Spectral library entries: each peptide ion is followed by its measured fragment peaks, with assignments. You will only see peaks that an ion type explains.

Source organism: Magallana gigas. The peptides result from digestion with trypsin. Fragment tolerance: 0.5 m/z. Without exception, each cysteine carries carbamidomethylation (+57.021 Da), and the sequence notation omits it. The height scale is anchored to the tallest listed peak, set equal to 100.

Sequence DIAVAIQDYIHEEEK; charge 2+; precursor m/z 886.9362
1190.5,100 <y(9)> / 1374.6,82 <y(11)> / 877.8,75 <p-18^2> / 1062.5,71 <y(8)> / 671.4,70 <y(5)> / 1303.6,67 <y(10)> / 1375.8,55 <y(11)+i> / 688.0,51 <y(11)^2> / 1173.5,45 <y(9)-17> / 1191.6,42 <y(9)+i> /
947.5,41 <y(7)> / 1063.6,41 <y(8)+i> / 534.3,36 <y(4)> / 470.3,35 <b(5)> / 1239.7,25 <b(11)>
Confidence: very strong

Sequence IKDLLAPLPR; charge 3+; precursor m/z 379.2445
241.8,100 <y(4)^2> / 327.9,54 <b(6)^2> / 482.3,54 <y(4)> / 654.4,31 <b(6)> / 277.4,18 <y(5)^2> / 483.4,13 <y(4)+i> / 502.9,12 <y(9)-18^2> / 655.4,10 <b(6)+i> / 373.4,8 <p-18^3> / 583.4,8 <b(5)> /
272.3,5 <y(2)> / 292.4,4 <b(5)^2> / 433.0,4 <b(8)^2> / 553.3,3 <y(5)> / 584.5,2 <b(5)+i>
Confidence: very strong

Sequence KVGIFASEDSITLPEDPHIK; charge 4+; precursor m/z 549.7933
418.4,100 <y(7)^2> / 525.4,94 <y(9)^2> / 683.0,71 <y(12)^2> / 625.2,32 <b(12)^2 or y(11)^2> / 835.4,29 <y(7)> / 574.4,20 <b(11)^2>
Confidence: very strong